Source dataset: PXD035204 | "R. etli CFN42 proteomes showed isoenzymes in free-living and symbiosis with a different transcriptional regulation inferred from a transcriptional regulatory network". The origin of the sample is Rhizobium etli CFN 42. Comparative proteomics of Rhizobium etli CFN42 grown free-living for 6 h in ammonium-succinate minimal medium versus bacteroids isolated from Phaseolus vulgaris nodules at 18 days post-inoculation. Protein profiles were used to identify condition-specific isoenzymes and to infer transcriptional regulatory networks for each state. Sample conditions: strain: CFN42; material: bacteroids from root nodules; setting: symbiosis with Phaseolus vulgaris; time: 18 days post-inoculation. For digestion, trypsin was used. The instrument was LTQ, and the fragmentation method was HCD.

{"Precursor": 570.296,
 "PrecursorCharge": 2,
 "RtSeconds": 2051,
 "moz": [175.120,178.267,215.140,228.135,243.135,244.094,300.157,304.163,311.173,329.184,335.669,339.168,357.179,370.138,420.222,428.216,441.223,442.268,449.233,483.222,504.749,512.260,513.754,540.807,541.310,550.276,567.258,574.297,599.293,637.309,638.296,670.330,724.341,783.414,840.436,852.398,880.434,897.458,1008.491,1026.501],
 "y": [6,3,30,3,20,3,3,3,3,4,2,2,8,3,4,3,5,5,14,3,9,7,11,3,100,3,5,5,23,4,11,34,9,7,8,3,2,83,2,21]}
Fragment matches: {"y9": 897.458, "y6": 670.330, "a2": 215.140, "y5": 599.293, "y10": 1026.501, "b2": 243.135, "y9++": 449.233, "y10++": 513.754, "y10-H2O++": 504.749, "y8": 840.436, "b4": 357.179, "y7": 783.414, "y4": 512.260, "y1": 175.120, "y3": 441.223, "a4": 329.184, "y2": 304.163, "b3": 300.157, "int GGL": 228.135, "int EGG": 244.094, "b4-H2O": 339.168, "y10-H2O": 1008.491, "y9-NH3": 880.434, "y6++": 335.669}
Leading candidate: IEGGLASAHER
Confidence: confident, 99%
Mods: none
Theoretical neutral mass: 1138.5731 Da
Matched intensity: 65%
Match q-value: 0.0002
Protein's organism: Rhizobium etli
Observed mass: 1138.577 Da
Order not fixed by the main ion series: none
Another precursor seems to contribute: GDGGGASSGFGGGR/2 at m/z 569.75, with y6 550.276, y7 637.309, y8 724.341, y10 852.398